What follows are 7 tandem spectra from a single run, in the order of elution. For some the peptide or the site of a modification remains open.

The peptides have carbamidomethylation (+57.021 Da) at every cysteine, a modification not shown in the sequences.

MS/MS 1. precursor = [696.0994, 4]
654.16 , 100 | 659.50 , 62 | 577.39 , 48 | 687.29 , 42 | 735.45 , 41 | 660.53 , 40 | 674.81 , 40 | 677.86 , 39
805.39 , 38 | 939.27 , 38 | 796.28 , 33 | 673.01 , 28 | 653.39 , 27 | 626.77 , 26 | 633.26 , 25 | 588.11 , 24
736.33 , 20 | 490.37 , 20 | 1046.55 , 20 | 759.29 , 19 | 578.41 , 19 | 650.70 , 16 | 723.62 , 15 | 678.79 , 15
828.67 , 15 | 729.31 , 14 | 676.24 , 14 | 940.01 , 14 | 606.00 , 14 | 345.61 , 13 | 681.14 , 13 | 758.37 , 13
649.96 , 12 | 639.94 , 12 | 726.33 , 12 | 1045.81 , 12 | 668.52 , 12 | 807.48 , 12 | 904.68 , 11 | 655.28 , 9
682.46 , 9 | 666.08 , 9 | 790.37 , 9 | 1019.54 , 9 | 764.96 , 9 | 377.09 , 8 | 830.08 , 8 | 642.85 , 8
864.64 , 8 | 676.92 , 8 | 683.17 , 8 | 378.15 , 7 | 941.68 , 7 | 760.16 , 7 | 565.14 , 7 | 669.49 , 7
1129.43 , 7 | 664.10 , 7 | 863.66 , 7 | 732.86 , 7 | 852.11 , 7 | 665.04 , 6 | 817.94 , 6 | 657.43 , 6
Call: KYEVQRDELSVDGNQDVDISITTR selected as M+1 [likely]; alternatively KYEVQRDELSVDGN[+0.9840]QDVDISITTR [unlikely]
Assigned peaks under the best match:
b17³⁺ or y12²⁺	659.50
y5	577.39
b19³⁺	735.45
b11²⁺	674.81
y7	805.39
b16²⁺	939.27
b15³⁺	588.11
y4	490.37
y5 isotope	578.41
y8	904.68
y9	1019.54
y3	377.09

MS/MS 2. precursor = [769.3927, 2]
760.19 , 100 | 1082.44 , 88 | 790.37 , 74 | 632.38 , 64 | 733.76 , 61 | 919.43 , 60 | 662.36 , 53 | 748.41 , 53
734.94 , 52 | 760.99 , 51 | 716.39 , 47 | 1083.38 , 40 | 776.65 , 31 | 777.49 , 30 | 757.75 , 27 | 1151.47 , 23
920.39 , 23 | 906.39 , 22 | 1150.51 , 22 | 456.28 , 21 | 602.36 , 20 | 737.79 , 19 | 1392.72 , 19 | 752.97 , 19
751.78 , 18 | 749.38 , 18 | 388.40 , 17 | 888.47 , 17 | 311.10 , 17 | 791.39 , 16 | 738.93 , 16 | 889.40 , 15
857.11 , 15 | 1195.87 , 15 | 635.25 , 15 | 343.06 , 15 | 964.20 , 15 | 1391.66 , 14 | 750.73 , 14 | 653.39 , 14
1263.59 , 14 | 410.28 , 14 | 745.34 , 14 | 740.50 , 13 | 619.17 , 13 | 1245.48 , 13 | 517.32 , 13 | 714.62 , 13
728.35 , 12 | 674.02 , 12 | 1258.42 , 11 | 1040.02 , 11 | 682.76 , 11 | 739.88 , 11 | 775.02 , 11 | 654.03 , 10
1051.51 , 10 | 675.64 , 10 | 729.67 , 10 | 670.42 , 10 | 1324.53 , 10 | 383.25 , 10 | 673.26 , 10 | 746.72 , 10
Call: ITQIYEGTN[+0.9840]EIQK [confident]
Modifications: deamidation on N9; Molecular formula: C67H108N16O25
Assigned peaks:
p-H2O²⁺	760.19
y9	1082.44
y7	790.37
y5	632.38
y8	919.43
y11²⁺	662.36
b6	748.41
y6-NH3	716.39
y9 isotope	1083.38
y8 isotope	920.39
b8	906.39
b10	1150.51
b4	456.28
b5-NH3	602.36
b6 isotope	749.38
y3	388.40
b8-H2O	888.47
y7 isotope	791.39
b3	343.06
b12	1391.66
b11	1263.59
y4	517.32

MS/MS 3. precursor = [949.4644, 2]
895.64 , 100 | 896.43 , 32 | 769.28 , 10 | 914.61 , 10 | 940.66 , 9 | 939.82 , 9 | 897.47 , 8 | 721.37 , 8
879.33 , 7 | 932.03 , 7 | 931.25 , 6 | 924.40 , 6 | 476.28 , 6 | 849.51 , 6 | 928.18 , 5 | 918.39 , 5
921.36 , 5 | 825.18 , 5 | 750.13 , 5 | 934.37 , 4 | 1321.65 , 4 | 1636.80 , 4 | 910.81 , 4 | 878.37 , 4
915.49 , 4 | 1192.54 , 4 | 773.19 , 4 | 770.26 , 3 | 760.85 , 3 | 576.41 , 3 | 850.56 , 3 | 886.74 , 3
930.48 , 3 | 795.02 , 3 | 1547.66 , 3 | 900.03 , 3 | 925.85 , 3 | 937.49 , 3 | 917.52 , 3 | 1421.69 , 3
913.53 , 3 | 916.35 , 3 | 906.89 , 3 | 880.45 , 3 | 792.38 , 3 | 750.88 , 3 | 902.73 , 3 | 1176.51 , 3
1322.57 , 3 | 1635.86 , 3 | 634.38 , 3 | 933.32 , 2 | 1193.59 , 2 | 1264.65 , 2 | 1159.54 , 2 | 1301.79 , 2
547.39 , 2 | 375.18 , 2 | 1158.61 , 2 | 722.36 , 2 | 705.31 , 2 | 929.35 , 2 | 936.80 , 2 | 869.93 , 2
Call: TFIDVEN[+0.9840]QTGASSATISR [possible]; alternatively TFIDVENQ[+0.9840]TGASSATISR [unlikely]; alternatively TFIDVENQTGASSATISR selected as M+1 [unlikely]
Protein: DNA-binding transcriptional regulator (B2M23_13145, A0A0U3EE56)
Assigned peaks under the best match:
y15²⁺	769.28
p-H2O²⁺	940.66
y7	721.37
y4	476.28
y9	849.51
b16	1636.80
b5	576.41
y9 isotope	850.56
b8-H2O	930.48
y14	1421.69
y12-NH3	1176.51
y6	634.38
b12	1264.65
b11-H2O	1159.54
y5	547.39
y3	375.18
y7 isotope	722.36
b6	705.31

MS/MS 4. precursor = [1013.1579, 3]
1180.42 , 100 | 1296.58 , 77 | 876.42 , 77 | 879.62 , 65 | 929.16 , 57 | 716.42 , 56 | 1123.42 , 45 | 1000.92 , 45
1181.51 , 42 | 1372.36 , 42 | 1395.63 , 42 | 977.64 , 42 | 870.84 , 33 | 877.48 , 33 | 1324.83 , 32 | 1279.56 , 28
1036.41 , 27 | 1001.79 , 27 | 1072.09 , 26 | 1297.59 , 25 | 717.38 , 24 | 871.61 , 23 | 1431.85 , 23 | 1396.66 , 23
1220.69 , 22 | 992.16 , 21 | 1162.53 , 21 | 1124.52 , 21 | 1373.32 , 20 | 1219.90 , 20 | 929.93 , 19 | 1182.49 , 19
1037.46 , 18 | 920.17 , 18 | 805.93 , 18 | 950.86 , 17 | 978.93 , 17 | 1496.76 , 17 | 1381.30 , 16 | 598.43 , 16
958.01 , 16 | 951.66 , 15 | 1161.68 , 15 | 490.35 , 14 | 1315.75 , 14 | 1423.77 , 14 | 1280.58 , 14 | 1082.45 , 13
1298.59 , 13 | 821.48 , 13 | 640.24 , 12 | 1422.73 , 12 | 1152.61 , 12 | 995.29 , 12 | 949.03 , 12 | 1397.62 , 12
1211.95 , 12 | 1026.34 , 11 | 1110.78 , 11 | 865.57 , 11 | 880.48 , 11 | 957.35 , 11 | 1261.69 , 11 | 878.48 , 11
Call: QAADLVQNNQTIVTGGFVGSCCPETLTR selected as M+1 [probable]
Modifications: only the fixed ones; Molecular formula: C126H206N38O45S2
Assigned peaks:
y10	1180.42
b12	1296.58
y7	876.42
b17²⁺	879.62
b18²⁺	929.16
y6	716.42
y9	1123.42
b20²⁺	1000.92
y10 isotope	1181.51
b26-H2O²⁺	1372.36
b13	1395.63
y18²⁺	977.64
y16²⁺	870.84
y7 isotope	877.48
b25²⁺	1324.83
y11	1279.56
y8	1036.41
b21-H2O²⁺	1072.09
b12 isotope	1297.59
y6 isotope	717.38
b27²⁺	1431.85
b13 isotope	1396.66
b20-H2O²⁺	992.16
y9 isotope	1124.52
y22²⁺	1219.90
y8 isotope	1037.46
b18-H2O²⁺	920.17
b16²⁺	805.93
b14	1496.76
b26²⁺	1381.30
y4	490.35
b25-H2O²⁺	1315.75
y11 isotope	1280.58
b10	1082.45
y15²⁺	821.48
y11²⁺	640.24
b27-H2O²⁺	1422.73
b19²⁺	957.35

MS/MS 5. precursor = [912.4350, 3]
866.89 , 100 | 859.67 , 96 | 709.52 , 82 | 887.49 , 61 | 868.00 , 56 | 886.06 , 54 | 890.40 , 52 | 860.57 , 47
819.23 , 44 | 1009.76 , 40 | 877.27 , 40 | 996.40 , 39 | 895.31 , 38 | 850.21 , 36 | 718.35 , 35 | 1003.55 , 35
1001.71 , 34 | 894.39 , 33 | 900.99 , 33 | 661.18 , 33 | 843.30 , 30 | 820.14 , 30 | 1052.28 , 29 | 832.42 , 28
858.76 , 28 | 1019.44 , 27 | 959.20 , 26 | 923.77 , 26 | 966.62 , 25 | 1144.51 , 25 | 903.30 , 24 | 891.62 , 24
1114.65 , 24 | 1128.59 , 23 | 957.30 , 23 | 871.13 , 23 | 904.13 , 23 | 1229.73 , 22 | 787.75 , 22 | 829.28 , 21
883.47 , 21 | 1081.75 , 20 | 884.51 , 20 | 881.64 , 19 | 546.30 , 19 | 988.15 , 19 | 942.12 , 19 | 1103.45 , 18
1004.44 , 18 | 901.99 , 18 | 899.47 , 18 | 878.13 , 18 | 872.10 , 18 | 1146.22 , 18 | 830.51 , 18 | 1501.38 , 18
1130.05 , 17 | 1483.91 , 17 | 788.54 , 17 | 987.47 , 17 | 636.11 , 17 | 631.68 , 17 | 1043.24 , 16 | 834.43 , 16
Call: NFSIDDLVDPTACANVLATGN[+0.9840]TNPSK [possible]; alternatively NFSIDDLVDPTACANVLATGNTN[+0.9840]PSK [unlikely]
Protein: Peptidoglycan DD-metalloendopeptidase family protein (B2M23_13030, A0AAC9W375)
Assigned peaks under the best match:
b16²⁺	866.89
y9	890.40
y8	819.23
b19²⁺	1009.76
y7	718.35
y10	1003.55
y6	661.18
y8 isotope	820.14
y17²⁺	858.76
b9	1019.44
b18²⁺	959.20
b17²⁺	923.77
y5	546.30
y10 isotope	1004.44
b22²⁺	1146.22

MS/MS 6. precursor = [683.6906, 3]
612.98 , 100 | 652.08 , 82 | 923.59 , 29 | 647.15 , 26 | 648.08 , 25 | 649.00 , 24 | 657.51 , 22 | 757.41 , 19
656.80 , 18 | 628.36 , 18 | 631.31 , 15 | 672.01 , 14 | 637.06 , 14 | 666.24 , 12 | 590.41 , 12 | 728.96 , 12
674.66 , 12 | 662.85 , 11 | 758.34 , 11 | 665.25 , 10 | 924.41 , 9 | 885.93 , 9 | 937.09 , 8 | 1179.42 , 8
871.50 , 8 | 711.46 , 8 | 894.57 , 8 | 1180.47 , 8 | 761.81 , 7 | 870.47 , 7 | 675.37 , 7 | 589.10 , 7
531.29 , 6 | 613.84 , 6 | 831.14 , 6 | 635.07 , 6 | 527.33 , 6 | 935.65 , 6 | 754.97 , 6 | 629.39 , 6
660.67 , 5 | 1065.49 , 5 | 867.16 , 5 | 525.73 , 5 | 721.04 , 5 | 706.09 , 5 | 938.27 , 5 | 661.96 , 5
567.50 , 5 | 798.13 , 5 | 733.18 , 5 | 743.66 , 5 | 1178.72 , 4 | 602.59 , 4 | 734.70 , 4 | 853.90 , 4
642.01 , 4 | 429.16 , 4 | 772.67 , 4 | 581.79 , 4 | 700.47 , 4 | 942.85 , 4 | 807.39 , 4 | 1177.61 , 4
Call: NFLNDEGFLEIETPILGK [probable]
Modifications: none; Molecular formula: C94H145N21O30; Protein: Aspartate--tRNA ligase (aspS, A0AAC9QTV8)
Assigned peaks:
b16²⁺	923.59
b11²⁺	647.15
y7	757.41
y6	628.36
b10²⁺	590.41
y7 isotope	758.34
b10	1179.42
b12²⁺	711.46
y16²⁺	894.57
b10 isotope	1180.47
b13²⁺	761.81
y8	870.47
y5	527.33
y6 isotope	629.39
b9²⁺	525.73
b6	733.18

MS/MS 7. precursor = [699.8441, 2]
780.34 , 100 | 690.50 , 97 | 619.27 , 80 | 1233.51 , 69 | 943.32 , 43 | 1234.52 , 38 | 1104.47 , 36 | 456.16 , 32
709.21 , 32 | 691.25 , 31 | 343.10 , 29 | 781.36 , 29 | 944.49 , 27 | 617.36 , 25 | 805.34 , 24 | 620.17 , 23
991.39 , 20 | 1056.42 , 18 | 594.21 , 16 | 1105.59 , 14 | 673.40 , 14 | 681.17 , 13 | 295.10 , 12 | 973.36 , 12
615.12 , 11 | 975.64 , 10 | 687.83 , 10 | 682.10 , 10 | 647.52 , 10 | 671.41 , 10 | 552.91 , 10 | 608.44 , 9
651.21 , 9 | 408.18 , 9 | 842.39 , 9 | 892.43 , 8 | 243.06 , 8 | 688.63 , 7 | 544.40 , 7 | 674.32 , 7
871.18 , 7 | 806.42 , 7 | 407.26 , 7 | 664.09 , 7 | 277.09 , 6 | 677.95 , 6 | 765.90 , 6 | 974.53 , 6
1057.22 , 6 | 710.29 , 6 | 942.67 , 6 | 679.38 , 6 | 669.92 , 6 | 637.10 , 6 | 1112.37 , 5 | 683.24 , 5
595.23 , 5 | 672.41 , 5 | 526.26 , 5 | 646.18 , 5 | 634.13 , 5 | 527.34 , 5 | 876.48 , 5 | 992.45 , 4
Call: NN[+0.9840]ILYADSVLEF [possible]; alternatively N[+0.9840]NILYADSVLEF [possible]
Protein: Carbon monoxide dehydrogenase (acsE, A0A0U3EME7)
Assigned peaks under the best match:
y7	780.34
p-H2O²⁺	690.50
b5	619.27
b11	1233.51
y8	943.32
b11 isotope	1234.52
b10	1104.47
b4	456.16
y6	709.21
b3	343.10
y7 isotope	781.36
y8 isotope	944.49
b7	805.34
b5 isotope	620.17
b9	991.39
y9	1056.42
y5	594.21
b10 isotope	1105.59
y2	295.10
b9-H2O	973.36
y3	408.18
b8	892.43
b7 isotope	806.42
y2-H2O	277.09
b9-H2O isotope	974.53
y6 isotope	710.29
y5 isotope	595.23
b9 isotope	992.45

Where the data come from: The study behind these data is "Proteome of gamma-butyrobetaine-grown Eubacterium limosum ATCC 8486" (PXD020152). The sample material stems from Eubacterium limosum. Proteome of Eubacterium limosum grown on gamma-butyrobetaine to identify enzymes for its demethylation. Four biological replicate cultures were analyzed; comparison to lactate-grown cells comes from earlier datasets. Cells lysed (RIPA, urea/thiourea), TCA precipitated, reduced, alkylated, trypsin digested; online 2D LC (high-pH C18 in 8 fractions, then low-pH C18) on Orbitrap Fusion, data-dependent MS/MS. The sample: strain: ATCC 8486; genome: CP019962.1; material: cells; treatment: gamma-butyrobetaine as growth substrate; dose: 50 mM; medium: defined anaerobic low salt medium. Peptides were produced with trypsin as the protease. MS/MS acquired on Orbitrap Fusion. Fragment tolerance: 0.5 m/z.